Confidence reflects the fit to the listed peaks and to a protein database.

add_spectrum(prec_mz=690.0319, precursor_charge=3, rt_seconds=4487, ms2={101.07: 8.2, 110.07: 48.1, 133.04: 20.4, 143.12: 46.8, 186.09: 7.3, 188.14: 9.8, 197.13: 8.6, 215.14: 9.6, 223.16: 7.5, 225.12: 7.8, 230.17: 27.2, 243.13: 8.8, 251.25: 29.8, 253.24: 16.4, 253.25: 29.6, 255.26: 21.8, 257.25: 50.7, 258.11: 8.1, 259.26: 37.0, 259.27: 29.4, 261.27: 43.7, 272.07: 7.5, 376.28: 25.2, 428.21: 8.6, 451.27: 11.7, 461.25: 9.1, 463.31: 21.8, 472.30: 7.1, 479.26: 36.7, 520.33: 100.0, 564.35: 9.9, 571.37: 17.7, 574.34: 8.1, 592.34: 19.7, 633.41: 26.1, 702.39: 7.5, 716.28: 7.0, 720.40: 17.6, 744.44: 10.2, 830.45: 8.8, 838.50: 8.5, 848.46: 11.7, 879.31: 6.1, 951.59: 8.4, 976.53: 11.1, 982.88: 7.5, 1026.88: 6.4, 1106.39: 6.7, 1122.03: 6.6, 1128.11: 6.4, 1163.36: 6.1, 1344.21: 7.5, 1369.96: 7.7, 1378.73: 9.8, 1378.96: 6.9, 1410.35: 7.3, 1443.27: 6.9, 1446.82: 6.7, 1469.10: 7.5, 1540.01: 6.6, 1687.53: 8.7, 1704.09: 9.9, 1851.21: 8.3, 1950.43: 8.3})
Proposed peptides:
#1 EIVHIQAGQC[Carbamidomethyl]GNQIGSK[TMT6plex] 99%
Theoretical neutral mass: 2067.0734 Da | Precursor mass error: +0.2 ppm | Intensity explained: 46% | Backbone bonds with an ion: 10 of 16 | Observed mass: 2067.074 Da | Order not fixed by the main ion series: E1-I2, V3-H4, A7-G8, C10-Q13
Labelled peaks: 376.28 is y(1), 463.31 is y(2), 520.33 is y(3), 633.41 is y(4), 243.13 is b(2), 479.26 is b(4), 592.34 is b(5), 720.40 is b(6), 848.46 is b(8), 976.53 is b(9), 223.16 is y(2)-18^2, 744.44 is y(5)-17, 225.12 is b(2)-18, 461.25 is b(4)-18, 574.34 is b(5)-18, 702.39 is b(6)-18, 830.45 is b(8)-18, 215.14 is a(2), 451.27 is a(4), 564.35 is a(5), 101.07 is imm. Q, 110.07 is imm. H, 133.04 is imm. C(cam), 230.17 is whole tag

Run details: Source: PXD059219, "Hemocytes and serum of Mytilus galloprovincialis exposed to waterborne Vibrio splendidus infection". This sample is of Mytilus galloprovincialis origin. Recorded for this sample: run type: fraction series; material: hemocytes; tmt mix: 5 control and 5 Vibrio splendidus infected pools; fraction: high pH fraction 4. The peptides come from proteins digested with trypsin. The instrument was LTQ Orbitrap Elite.